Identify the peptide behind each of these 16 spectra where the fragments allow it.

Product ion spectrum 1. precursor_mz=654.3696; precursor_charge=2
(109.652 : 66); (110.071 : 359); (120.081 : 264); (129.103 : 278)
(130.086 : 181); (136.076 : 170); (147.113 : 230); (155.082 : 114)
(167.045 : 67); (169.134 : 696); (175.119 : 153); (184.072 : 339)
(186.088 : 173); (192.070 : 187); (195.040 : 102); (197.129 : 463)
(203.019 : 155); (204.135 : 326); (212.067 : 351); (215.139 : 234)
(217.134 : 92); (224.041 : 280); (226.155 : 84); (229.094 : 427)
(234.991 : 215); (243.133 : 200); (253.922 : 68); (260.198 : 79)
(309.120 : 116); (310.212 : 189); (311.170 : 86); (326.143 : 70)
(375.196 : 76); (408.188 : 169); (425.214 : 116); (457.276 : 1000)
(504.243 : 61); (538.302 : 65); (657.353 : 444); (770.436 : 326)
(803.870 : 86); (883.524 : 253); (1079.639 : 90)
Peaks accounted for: y1 147.113; y2 204.135; y5 457.276; y7 657.353; y8 770.436; y9 883.524; y11 1079.639; b2 229.094; b3 326.143; b4 425.214; b5 538.302; y1-H2O 129.103; y1-NH3 130.086; b2-NH3 212.067; b3-NH3 309.120; b4-NH3 408.188; PG internal 155.082; PV-CO internal 169.134; PV internal 197.129; PVL internal 310.212; NPV internal 311.170
Rank 1: NNPVLIGE(+14.02)PGVGK [fairly confident, 90%]

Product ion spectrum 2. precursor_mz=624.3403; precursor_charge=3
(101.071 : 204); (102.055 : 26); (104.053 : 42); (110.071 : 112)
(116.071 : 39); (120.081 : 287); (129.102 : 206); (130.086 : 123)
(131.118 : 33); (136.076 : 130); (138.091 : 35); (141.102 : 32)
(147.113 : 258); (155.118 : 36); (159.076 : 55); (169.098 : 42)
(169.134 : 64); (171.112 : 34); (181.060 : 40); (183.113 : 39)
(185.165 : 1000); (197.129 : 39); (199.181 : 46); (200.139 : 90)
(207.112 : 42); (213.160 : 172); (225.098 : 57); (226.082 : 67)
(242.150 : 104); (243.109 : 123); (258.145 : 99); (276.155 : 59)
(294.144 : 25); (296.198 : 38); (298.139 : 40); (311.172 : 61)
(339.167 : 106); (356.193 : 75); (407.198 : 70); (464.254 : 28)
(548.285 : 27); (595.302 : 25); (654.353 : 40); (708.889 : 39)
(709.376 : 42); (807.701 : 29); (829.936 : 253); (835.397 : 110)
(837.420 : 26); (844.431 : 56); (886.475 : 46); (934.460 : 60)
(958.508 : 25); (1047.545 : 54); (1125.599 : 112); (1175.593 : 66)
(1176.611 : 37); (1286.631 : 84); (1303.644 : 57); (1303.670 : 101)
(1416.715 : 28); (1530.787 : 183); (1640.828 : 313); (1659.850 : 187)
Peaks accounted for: y1 147.113; y2 276.155; y3 407.198; y6 835.397; y7 934.460; y8 1047.545; y9 1175.593; y10 1303.670; y11++ 708.889; y12 1530.787; y13++ 829.936; y14++ 886.475; b2 213.160; y1-H2O 129.102; y1-NH3 130.086; y2-H2O 258.145; y10-NH3 1286.631; y13-H2O 1640.828; a2 185.165; IQ internal 242.150; QN internal 243.109; IQN internal 356.193; imm(Q) 101.071; imm(E) 102.055; imm(M) 104.053
Rank 1: VIQNIQQIVRE(+14.02)EMEK [doubtful, 30%]; or VIQNIQQIVREE(+14.02)MEK [doubtful, 30%]; or VIQNIQQIVR(+14.02)EEMEK [doubtful, 25%]
Too few site-determining ions to place the modification firmly.

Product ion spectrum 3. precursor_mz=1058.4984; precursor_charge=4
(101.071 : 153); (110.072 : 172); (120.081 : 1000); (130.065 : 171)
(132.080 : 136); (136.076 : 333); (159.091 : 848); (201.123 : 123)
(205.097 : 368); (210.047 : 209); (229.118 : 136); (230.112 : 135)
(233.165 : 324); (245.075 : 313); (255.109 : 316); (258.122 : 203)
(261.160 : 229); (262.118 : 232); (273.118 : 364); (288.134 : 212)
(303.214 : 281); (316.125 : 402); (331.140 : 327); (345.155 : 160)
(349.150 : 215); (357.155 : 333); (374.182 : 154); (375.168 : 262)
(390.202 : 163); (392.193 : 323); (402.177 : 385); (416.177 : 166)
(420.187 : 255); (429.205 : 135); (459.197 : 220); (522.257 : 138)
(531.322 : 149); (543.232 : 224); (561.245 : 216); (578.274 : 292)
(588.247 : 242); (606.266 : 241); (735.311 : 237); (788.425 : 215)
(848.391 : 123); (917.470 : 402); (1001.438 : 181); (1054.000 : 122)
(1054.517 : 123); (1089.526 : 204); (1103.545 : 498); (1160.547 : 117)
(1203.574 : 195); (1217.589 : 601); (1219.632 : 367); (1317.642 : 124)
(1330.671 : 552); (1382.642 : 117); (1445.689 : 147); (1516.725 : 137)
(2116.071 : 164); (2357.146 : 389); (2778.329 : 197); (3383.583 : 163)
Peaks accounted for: y2 303.214; y4 531.322; y6 788.425; y7 917.470; y8 1103.545; y9 1217.589; y10 1330.671; y11 1445.689; y12 1516.725; y17++ 1054.000; y19 2357.146; y28 3383.583; b2 205.097; b3 262.118; b4 349.150; b5 420.187; b6 606.266; b7 735.311; b8 848.391; y22-H2O 2778.329; b4-H2O 331.140; b5-H2O 402.177; a5 392.193; a6 578.274; VT internal 201.123; LD internal 229.118; TQ internal 230.112; LF-CO internal 233.165; DE internal 245.075; SGQ-H2O internal 255.109; AW internal 258.122; LF internal 261.160; SGQ internal 273.118; SAW internal 345.155; TQAD internal 416.177; imm(Q) 101.071; imm(H) 110.072; imm(F) 120.081; imm(Y) 136.076; imm(W) 159.091
Rank 1: FGGSAWELDEASGQYYLHLFDVTQADLNWENE(+14.02)EVRK [leaning, 80%]; or something else [doubtful, 20%]

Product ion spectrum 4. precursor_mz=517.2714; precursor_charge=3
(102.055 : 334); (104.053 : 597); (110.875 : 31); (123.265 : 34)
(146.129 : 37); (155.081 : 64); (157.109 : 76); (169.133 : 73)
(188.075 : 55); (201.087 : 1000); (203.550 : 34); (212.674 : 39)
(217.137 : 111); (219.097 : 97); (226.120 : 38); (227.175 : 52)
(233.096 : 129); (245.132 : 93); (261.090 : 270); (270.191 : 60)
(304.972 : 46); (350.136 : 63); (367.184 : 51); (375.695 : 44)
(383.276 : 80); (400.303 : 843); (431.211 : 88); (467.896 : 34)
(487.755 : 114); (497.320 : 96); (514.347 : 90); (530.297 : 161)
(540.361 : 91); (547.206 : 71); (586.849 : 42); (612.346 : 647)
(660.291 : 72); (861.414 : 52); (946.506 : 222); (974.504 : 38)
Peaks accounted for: y2 219.097; y3 350.136; b2 270.191; b3 383.276; b4 497.320; b6++ 367.184; b7 861.414; b7++ 431.211; b8 974.504; b8++ 487.755; y2-H2O 201.087; a8 946.506; imm(E) 102.055; imm(M) 104.053
Rank 1: RLLNDPQLILMEA plus an aluminium ion in place of three protons (+23.958 Da), site not determined [fairly confident, 90%]

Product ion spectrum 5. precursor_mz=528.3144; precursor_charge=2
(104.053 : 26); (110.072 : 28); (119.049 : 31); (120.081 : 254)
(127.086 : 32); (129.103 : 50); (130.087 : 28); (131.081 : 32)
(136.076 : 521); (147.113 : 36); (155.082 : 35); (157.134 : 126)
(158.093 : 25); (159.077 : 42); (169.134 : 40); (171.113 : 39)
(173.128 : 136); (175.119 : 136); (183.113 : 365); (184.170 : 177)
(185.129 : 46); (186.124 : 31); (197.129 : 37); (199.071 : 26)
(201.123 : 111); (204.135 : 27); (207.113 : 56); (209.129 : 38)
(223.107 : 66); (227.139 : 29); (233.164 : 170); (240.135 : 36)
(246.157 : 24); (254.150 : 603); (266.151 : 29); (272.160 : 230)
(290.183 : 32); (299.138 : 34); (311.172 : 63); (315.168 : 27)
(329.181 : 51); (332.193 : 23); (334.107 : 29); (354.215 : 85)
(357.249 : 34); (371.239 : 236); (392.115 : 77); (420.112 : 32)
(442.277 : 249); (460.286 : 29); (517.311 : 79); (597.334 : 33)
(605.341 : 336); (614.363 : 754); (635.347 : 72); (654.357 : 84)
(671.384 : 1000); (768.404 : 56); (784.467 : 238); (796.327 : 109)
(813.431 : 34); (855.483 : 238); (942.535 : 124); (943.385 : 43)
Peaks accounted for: no assignments
Rank 1: unassigned

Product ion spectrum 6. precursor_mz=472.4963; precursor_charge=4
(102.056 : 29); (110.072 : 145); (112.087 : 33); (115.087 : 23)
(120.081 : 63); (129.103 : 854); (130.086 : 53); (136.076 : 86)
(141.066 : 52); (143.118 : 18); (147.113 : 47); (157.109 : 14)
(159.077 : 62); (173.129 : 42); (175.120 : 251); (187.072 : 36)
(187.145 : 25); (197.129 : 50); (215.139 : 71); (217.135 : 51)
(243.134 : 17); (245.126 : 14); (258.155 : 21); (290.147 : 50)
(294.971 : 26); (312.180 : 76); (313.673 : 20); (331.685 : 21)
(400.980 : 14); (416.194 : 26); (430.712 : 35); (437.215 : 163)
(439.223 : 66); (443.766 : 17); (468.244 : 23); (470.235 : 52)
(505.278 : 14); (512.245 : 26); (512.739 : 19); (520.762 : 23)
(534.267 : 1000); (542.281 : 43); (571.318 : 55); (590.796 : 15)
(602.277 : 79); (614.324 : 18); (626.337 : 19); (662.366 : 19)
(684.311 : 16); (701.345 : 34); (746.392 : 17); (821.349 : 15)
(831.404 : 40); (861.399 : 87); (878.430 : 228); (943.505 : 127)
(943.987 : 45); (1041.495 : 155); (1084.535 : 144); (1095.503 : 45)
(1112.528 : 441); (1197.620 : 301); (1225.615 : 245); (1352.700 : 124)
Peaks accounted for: y1 175.120; y2 290.147; y3 437.215; y4 534.267; y5 662.366; y5++ 331.685; y8++ 505.278; b2 258.155; b4 470.235; b5 626.337; b5++ 313.673; b7 878.430; b8 1041.495; b9 1112.528; b10 1225.615; y1-H2O 157.109; b7-NH3 861.399; b7-H2O++ 430.712; b8-H2O++ 512.245; b8-NH3++ 512.739; b9-NH3 1095.503; a9 1084.535; a10 1197.620; parent-NH3++++ 468.244; parent++ 943.987; imm(H) 110.072; imm(R-NH3) 112.087; imm(F) 120.081; imm(Y) 136.076
Rank 1: RTPN(+0.98)RHDYALKPFDR [confident, 98%]

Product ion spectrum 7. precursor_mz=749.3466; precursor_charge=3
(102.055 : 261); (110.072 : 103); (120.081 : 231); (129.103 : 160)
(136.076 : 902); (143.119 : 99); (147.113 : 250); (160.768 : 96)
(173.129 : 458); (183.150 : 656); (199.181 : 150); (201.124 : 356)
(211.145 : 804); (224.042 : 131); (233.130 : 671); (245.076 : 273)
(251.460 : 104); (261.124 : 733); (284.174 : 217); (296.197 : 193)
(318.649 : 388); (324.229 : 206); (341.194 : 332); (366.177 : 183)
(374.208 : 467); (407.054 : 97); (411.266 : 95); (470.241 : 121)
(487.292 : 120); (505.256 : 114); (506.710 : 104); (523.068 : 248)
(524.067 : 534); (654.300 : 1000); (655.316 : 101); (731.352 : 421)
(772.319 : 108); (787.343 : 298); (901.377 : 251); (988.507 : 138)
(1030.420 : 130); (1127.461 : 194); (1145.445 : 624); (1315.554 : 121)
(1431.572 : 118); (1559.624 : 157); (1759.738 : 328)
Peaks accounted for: y1 147.113; y2 284.174; y3 341.194; y4 470.241; y6 787.343; y7 901.377; y8 1030.420; y9 1145.445; y11 1315.554; y13 1559.624; y15 1759.738; b2 261.124; b3 374.208; b4 487.292; b9 988.507; y1-H2O 129.103; y5-H2O 654.300; y8-H2O++ 506.710; y9-H2O 1127.461; a2 233.130; IS-CO internal 173.129; PI-CO internal 183.150; IS internal 201.124; PI internal 211.145; ED internal 245.076; PII internal 324.229; imm(E) 102.055; imm(H) 110.072; imm(Y) 136.076
Rank 1: YPIISIEDGLDENDW(+15.99)EGHK [leaning, 75%]; or something else [doubtful, 25%]

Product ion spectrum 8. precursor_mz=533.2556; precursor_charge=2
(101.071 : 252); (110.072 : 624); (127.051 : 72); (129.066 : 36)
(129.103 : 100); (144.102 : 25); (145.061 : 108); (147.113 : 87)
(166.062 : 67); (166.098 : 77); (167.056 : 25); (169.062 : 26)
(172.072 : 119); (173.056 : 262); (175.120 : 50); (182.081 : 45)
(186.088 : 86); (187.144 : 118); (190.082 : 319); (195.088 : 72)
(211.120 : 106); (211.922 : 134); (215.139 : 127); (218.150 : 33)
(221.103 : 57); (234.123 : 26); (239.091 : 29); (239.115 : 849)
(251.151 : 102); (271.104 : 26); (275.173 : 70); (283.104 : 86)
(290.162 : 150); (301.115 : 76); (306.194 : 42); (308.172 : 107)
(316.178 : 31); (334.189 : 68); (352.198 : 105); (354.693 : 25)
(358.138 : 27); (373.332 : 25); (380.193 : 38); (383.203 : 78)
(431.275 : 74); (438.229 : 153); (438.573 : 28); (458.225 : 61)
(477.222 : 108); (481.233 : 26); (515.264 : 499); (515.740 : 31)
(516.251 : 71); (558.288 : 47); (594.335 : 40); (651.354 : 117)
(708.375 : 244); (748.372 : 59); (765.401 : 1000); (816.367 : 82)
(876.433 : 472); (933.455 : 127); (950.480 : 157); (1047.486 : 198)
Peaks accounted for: no assignments
Rank 1: none found

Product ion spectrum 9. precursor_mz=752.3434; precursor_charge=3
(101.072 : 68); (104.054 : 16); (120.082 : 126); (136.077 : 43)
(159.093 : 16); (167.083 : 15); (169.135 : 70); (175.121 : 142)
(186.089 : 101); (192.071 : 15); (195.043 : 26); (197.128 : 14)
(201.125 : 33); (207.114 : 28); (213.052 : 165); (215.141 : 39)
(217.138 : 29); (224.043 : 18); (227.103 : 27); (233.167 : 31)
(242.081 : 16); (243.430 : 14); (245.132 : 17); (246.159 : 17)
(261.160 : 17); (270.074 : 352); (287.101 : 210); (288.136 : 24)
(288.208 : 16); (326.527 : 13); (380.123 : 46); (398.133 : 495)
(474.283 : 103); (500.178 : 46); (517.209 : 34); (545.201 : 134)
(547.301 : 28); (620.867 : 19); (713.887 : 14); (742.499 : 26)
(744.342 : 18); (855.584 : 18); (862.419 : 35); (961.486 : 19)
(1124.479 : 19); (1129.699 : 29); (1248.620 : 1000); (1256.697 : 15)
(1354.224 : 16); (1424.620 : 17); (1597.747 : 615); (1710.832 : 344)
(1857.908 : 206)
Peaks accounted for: y1 175.121; y3 474.283; y9 1248.620; y12 1597.747; y13 1710.832; y14 1857.908; b2 213.052; b3 270.074; b4 398.133; b5 545.201; b2-H2O 195.043; b4-H2O 380.123; a3 242.081; a5 517.209; GQ internal 186.089; IS internal 201.125; FI-CO internal 233.167; FI internal 261.160; imm(Q) 101.072; imm(F) 120.082; imm(Y) 136.077; imm(W) 159.093
Rank 1: DN(-17.03)GQFISFDPNYREDLWR [tentative, 40%]; or something else [tentative, 60%]

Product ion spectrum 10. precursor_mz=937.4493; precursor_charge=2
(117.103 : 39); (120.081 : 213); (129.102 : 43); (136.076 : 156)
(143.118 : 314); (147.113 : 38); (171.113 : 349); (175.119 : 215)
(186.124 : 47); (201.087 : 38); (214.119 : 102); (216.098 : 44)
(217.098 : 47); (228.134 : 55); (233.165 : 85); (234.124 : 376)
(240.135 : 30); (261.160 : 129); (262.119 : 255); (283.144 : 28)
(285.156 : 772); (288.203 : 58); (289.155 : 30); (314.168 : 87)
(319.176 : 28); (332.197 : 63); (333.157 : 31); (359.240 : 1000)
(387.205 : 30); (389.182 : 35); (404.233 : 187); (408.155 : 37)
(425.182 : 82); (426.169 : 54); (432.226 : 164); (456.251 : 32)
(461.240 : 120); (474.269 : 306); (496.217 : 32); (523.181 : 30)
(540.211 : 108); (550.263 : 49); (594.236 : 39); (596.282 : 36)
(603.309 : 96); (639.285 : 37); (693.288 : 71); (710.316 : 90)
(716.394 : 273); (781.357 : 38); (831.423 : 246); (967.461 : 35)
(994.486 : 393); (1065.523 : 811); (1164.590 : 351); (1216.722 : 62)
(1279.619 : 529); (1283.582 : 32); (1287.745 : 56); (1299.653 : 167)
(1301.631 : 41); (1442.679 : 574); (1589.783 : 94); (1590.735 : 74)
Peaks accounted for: y1 175.119; y2 288.203; y3 359.240; y4 474.269; y5 603.309; y6 716.394; y7 831.423; y8 994.486; y9 1065.523; y10 1164.590; y11 1279.619; y12 1442.679; b2 171.113; b3 285.156; b4 432.226; b6 710.316; b6-NH3 693.288; a2 143.118; a4 404.233; VN-CO internal 186.124; VN internal 214.119; NF-CO internal 234.124; NF internal 262.119; NFY internal 425.182; FYD internal 426.169; NFYD internal 540.211; imm(F) 120.081; imm(Y) 136.076
Rank 1: AVNFYDVAYDLEN(+0.98)ALR [confident, 99%]

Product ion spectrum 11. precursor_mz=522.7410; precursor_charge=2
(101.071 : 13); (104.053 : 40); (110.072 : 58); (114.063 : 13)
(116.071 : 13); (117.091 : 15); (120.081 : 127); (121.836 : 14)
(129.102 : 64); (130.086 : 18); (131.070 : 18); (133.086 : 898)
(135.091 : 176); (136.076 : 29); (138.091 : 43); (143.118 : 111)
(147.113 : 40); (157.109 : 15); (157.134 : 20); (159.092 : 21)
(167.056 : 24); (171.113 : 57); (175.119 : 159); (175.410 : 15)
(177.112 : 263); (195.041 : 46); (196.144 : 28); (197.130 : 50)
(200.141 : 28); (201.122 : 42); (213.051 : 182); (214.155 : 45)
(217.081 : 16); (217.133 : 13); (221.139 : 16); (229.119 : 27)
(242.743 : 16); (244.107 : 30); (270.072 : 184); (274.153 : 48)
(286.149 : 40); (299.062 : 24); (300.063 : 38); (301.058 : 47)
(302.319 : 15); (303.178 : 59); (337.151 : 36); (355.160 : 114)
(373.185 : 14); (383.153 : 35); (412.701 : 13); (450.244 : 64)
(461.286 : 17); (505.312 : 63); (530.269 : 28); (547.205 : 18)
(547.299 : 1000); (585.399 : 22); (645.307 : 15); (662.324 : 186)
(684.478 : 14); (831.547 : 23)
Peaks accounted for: y1 175.119; y3 303.178; y4 450.244; y5 547.299; y5++ 274.153; y6 662.324; b2 213.051; b3 270.072; b4 383.153; y1-H2O 157.109; y3-NH3 286.149; y5-NH3 530.269; b2-H2O 195.041; a4 355.160; GI-CO internal 143.118; GI internal 171.113; ID-CO internal 201.122; ID internal 229.119; PFGA internal 373.185; imm(F) 120.081
Rank 1: DN(-17.03)GIDPFGAR [leaning, 75%]; or something else [doubtful, 25%]

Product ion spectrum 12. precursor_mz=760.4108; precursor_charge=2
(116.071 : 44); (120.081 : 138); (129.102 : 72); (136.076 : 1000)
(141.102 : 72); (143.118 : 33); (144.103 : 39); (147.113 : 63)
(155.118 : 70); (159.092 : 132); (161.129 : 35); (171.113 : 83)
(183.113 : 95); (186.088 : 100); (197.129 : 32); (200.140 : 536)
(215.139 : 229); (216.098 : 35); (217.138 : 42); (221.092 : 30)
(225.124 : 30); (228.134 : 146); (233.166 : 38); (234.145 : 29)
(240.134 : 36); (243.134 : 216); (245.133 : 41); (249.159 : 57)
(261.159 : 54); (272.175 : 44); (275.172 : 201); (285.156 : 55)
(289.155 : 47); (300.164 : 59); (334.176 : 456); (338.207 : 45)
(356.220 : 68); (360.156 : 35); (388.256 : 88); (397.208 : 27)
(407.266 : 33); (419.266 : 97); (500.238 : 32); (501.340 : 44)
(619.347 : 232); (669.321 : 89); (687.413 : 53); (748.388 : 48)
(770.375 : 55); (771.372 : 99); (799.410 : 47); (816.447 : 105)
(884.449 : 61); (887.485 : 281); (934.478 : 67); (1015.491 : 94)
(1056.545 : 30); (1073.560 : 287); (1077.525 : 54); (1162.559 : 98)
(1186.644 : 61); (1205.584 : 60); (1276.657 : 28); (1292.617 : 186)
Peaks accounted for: no assignments
Rank 1: no peptide assigned

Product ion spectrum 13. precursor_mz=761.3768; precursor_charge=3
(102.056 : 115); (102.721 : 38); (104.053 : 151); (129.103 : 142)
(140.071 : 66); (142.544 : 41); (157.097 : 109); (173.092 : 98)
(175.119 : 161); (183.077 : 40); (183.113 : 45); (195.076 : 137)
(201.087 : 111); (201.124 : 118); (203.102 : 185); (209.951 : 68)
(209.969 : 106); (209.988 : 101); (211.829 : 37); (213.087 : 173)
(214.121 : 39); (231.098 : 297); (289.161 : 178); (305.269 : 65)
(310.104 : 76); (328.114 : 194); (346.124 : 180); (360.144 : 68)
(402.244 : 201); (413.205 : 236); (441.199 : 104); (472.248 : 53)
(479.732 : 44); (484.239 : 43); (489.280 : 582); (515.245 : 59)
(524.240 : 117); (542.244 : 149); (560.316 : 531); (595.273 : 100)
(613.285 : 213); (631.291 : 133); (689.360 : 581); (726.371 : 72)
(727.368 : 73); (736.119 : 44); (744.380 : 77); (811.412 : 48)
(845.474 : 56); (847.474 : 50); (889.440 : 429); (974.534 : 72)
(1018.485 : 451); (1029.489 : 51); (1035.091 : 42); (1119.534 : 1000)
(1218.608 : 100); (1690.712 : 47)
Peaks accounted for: y1 175.119; y2 289.161; y3 402.244; y4 489.280; y5 560.316; y6 689.360; y8 889.440; y9 1018.485; y10 1119.534; y11 1218.608; b2 231.098; b3 346.124; b6 631.291; b7 744.380; y4-NH3 472.248; b2-H2O 213.087; b3-H2O 328.114; b4-H2O 441.199; b5-H2O 542.244; b6-H2O 613.285; b7-H2O 726.371; a1 102.056; a2 203.102; TA internal 173.092; EA-H2O internal 183.077; VT-H2O internal 183.113; EA internal 201.087; VT internal 201.124; TEE internal 360.144; imm(M) 104.053; b7-H2O M+1 727.368
Rank 1: ETDITALM(+15.99)TAVTEEAEASLNR isolated at M+1 [fairly confident, 90%]

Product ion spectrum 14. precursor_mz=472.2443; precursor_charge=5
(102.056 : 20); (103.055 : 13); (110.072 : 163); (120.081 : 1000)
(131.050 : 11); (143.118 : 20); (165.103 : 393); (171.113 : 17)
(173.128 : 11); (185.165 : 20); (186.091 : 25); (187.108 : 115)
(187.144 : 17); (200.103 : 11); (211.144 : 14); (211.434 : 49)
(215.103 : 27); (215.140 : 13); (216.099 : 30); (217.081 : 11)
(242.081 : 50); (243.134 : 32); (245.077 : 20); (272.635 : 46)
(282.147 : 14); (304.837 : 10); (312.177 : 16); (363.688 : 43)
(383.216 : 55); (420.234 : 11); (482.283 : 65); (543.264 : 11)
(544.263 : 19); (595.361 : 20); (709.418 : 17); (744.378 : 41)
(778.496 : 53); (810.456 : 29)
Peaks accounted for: y2 312.177; y3 383.216; y4 482.283; y5 595.361; y6 709.418; y7 810.456; b5 544.263; b5++ 272.635; b7 744.378; b7-H2O++ 363.688; b8-H2O++ 420.234; b10-H2O++ 543.264; imm(E) 102.056; imm(H) 110.072
Rank 1: HTAPHVTLMDEVDVTNLVAHR isolated at M+2 [fairly confident, 90%]

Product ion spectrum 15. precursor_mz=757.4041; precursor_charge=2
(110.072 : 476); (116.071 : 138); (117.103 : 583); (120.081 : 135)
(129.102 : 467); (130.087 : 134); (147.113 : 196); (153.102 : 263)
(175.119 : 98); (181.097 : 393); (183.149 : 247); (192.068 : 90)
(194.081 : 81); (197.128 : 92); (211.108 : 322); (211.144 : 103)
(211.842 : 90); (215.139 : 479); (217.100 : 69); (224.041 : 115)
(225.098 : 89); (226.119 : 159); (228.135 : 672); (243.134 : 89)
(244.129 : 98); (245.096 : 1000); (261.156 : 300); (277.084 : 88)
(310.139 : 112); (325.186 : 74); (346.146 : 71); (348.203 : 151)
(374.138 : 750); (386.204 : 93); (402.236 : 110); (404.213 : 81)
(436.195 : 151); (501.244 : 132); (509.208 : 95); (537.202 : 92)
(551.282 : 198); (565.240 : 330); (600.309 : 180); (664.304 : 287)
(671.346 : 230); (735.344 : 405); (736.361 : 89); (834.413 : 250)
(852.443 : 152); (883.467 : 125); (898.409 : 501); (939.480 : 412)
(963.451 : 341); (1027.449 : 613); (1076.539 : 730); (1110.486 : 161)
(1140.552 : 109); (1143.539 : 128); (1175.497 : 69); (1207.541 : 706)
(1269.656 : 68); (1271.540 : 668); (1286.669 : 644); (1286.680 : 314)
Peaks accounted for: y1 147.113; y2 261.156; y3 404.213; y4 551.282; y7 852.443; y8 939.480; y9 1076.539; y11 1286.669; b2 228.135; b3 325.186; y1-H2O 129.102; y1-NH3 130.087; y2-NH3 244.129; y3-H2O 386.204; y11-NH3 1269.656; b2-NH3 211.108; PLH internal 348.203; imm(H) 110.072; imm(F) 120.081
Rank 1: VQPLHSTSLFE(+14.02)NK [fairly confident, 90%]

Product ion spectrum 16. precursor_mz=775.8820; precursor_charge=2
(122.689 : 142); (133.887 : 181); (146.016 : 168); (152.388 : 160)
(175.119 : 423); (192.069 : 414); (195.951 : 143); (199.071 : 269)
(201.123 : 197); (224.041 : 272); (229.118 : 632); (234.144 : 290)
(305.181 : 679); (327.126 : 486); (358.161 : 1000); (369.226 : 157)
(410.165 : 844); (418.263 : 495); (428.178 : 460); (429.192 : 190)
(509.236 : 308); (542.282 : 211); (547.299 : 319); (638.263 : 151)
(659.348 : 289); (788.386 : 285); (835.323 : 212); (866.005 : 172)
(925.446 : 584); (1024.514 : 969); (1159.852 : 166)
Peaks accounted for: y1 175.119; y6 659.348; y7 788.386; y8 925.446; y9 1024.514; b2 199.071; b3 327.126; b4 428.178; b4-H2O 410.165; b5-H2O 509.236; TV internal 201.123
Rank 1: TN(-17.03)QTVVHEDNAAIR [leaning, 70%]; or something else [doubtful, 30%]

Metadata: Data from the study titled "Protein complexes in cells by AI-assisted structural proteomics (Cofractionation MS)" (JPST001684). The biological source of the sample is Bacillus subtilis subsp. subtilis str. 168. Digestion protease: trypsin. Which instrument? Q Exactive.